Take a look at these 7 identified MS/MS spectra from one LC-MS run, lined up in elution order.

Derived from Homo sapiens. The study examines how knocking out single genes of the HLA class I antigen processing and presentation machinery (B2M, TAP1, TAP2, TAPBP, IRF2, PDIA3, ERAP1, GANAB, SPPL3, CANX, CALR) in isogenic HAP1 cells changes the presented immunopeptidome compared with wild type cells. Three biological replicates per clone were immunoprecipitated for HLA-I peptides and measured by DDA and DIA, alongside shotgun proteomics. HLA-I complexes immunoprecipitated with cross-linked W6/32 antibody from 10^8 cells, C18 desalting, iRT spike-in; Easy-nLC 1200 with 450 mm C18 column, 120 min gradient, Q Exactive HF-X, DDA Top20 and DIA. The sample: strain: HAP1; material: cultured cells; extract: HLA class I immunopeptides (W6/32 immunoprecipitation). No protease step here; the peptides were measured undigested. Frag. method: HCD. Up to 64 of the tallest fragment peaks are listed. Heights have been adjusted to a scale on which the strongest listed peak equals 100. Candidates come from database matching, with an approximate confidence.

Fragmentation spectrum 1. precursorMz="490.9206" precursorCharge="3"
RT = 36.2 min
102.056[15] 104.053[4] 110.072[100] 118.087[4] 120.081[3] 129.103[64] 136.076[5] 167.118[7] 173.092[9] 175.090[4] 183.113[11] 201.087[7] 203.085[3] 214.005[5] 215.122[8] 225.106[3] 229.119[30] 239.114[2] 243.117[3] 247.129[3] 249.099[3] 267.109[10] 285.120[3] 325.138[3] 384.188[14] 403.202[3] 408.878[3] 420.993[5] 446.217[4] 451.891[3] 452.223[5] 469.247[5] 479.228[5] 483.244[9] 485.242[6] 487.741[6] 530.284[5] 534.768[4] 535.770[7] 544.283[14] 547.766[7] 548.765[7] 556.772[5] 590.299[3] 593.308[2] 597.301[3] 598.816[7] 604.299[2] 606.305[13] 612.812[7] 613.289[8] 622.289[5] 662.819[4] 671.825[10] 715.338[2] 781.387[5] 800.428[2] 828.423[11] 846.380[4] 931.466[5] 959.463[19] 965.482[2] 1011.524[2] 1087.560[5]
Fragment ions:
y1 +V 118.09
y2 +E 247.13
y3 +H 384.19
y9 1011.52
y11^2 +AE 606.31
y12^2 +M 671.83
b8^2 452.22
b9^2 +A 487.74
b10 +I 1087.56
b10^2 544.28
b11^2 +H 612.81
y2-H2O 229.12
y11-H2O^2 597.30
y12-H2O^2 662.82
b2-NH3 243.12
b9-NH3^2 479.23
b10-NH3^2 535.77
b11-NH3^2 604.30
precursor-NH3^3 485.24
int TA 173.09
int MA-CO 175.09
int AE 201.09
int MA 203.09
int HE-CO 239.11
int HE-H2O 249.10
int HE 267.11
Imm-E 102.06
Imm-M 104.05
Imm-H 110.07
Interpretation: KMAEADRTAIHEV (confidence 0.99)

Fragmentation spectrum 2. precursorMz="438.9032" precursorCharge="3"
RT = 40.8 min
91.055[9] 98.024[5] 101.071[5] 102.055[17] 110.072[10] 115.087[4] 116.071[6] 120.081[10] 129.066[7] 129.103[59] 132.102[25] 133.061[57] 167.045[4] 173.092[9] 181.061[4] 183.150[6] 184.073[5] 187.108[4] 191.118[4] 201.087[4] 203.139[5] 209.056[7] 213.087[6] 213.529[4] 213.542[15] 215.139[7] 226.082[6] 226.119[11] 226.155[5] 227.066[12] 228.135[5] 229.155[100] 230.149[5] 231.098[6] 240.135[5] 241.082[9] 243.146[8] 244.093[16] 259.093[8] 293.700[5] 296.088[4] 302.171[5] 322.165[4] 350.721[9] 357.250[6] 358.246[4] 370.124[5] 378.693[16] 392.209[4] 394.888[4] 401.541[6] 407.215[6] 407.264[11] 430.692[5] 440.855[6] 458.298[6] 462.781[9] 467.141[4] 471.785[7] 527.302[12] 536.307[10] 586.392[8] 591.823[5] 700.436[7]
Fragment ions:
y1 +I 132.10
y2 +P 229.16
y3 +K 357.25
y4 +T 458.30
y5 +K 586.39
y5^2 293.70
y6 +N 700.44
y6^2 350.72
y7^2 +L 407.26
y8^2 +E 471.79
y9^2 +E 536.31
b2 +DQ 244.09
y8-H2O^2 462.78
y9-H2O^2 527.30
y10-NH3^2 591.82
b2-H2O 226.08
b2-NH3 227.07
int KTK 358.25
Imm-Q 101.07
Imm-E 102.06
Interpretation: DQEELNKTKPI (confidence 0.99)

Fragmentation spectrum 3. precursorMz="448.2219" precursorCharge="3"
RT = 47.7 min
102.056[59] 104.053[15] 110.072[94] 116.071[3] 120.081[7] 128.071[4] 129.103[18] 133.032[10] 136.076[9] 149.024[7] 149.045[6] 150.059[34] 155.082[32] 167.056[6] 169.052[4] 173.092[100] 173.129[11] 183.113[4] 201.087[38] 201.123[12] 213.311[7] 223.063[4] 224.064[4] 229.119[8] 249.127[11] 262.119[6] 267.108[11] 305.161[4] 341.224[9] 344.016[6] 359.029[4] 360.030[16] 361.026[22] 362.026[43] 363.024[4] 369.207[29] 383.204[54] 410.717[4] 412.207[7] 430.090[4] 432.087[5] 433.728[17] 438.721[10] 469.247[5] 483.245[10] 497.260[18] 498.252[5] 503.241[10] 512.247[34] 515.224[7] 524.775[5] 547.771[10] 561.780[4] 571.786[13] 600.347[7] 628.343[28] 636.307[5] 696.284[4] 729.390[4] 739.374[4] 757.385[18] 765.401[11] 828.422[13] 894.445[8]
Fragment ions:
y1 +M 150.06
y2 +V 249.13
y4 +HE 515.22
y10^2 571.79
y11^2 +E 636.31
b2 +AE 201.09
b8 828.42
b9^2 +H 483.25
b10^2 +E 547.77
a2 173.09
Imm-E 102.06
Imm-M 104.05
Imm-H 110.07
Interpretation: AEADRTAIHEVM (confidence 0.98)

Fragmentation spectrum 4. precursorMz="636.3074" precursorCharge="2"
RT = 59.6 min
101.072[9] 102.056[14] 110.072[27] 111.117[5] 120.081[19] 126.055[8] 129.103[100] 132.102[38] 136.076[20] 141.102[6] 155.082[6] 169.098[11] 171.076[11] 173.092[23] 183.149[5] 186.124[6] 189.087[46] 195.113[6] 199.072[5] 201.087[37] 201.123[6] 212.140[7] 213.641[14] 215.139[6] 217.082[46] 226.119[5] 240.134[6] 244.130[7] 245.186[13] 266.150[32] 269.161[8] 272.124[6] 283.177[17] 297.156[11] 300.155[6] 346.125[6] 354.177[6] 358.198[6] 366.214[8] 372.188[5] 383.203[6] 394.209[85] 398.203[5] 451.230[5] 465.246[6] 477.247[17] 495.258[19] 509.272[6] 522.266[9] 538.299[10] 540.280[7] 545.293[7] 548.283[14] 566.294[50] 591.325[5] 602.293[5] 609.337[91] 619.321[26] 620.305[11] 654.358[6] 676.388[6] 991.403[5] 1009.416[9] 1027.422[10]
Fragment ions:
y1 +I 132.10
y2 +L 245.19
y6 676.39
b2 +SE 217.08
b3 +E 346.13
b9 1027.42
b2-H2O 199.07
b9-H2O 1009.42
a2 189.09
Imm-E 102.06
Imm-Y 136.08
Interpretation: SEESYKDSTLI (confidence 0.99)

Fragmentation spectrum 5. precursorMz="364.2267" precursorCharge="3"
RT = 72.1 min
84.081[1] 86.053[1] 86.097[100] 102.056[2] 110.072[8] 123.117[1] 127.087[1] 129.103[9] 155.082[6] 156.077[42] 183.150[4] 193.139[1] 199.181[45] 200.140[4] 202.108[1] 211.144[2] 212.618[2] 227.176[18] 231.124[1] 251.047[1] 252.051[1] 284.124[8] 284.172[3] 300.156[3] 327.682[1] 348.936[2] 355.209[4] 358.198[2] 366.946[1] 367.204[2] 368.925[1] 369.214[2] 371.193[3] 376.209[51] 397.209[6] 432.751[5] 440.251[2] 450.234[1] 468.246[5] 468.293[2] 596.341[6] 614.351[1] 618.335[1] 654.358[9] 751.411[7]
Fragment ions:
y1 +H 156.08
y2 +K 284.17
y3 +A 355.21
y4 +L 468.29
y6 +GE 654.36
y6^2 327.68
y7 +P 751.41
y7^2 376.21
y8^2 +L 432.75
b2 +LL 227.18
y7-H2O^2 367.20
a2 199.18
int PG-CO 127.09
int PG 155.08
int LP-CO 183.15
int AK 200.14
int LP 211.14
int PGE 284.12
int GEL 300.16
int GELA 371.19
int LPGE 397.21
int PGELA 468.25
int PGELAK 596.34
Imm-K-NH3 84.08
Imm-L/I 86.10
Imm-E 102.06
Imm-H 110.07
Interpretation: LLLPGELAKH (confidence 0.99)

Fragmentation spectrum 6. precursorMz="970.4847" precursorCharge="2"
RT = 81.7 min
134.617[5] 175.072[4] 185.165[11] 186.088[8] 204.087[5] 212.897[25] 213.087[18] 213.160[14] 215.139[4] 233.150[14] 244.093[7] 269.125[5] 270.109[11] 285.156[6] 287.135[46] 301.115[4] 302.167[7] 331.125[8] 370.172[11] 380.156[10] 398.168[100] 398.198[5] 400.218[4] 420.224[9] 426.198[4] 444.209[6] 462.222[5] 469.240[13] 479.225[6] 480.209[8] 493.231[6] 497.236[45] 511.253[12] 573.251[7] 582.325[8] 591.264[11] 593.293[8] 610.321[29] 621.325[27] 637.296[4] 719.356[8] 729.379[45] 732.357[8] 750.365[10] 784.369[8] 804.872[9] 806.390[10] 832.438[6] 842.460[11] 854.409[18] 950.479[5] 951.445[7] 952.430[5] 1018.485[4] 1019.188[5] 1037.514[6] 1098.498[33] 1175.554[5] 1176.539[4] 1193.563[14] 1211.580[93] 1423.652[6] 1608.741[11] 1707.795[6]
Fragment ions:
y2 +IT 233.15
y7 729.38
y8 +L 842.46
b2 +SS 175.07
b5 +SSL 462.22
b6 +E 591.26
b7 +K 719.36
b8 +S 806.39
b10 +YE 1098.50
b11 +L 1211.58
b13 +PD 1423.65
b15 +GQ 1608.74
b15^2 804.87
b16 +V 1707.80
b16^2 854.41
y2-H2O 215.14
b3-H2O 244.09
b4-H2O 331.13
b5-H2O 444.21
b6-H2O 573.25
b9-H2O 951.45
b9-NH3 952.43
b11-H2O 1193.56
int PDG 270.11
int GQV 285.16
int DGQ 301.12
int PDGQ 398.17
int SYEL 493.23
int PDGQV 497.24
int PDGQVI 610.32
Interpretation: SSSSLEKSYELPDGQVIT (confidence 0.99)

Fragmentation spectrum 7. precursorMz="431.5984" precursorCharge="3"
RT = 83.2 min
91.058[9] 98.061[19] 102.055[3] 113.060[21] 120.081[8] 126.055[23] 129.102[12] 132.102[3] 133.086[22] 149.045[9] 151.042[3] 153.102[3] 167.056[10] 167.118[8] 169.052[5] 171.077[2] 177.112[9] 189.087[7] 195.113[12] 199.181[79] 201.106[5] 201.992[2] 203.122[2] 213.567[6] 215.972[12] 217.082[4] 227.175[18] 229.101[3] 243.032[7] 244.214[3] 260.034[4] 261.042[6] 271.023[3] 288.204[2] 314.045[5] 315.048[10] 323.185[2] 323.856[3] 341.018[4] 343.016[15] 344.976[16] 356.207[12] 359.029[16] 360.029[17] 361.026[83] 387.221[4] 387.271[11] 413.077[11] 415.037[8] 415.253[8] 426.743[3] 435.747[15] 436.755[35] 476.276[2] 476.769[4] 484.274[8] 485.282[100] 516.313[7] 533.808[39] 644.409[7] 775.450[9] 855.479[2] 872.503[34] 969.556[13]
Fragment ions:
y3 +LRV 387.27
y4 +E 516.31
y5 +K 644.41
y6 +M 775.45
y7 +P 872.50
y7^2 436.76
y8 +P 969.56
y8^2 485.28
y8^3 323.86
y9^2 +P 533.81
y9^3 356.21
b2 +LL 227.18
y7-NH3 855.48
y8-H2O^2 476.28
y8-NH3^2 476.77
a2 199.18
int PP-CO 167.12
int PP 195.11
int PM-CO 201.11
int PM 229.10
Imm-E 102.06
Interpretation: LLPPPMKELRV (confidence 0.99)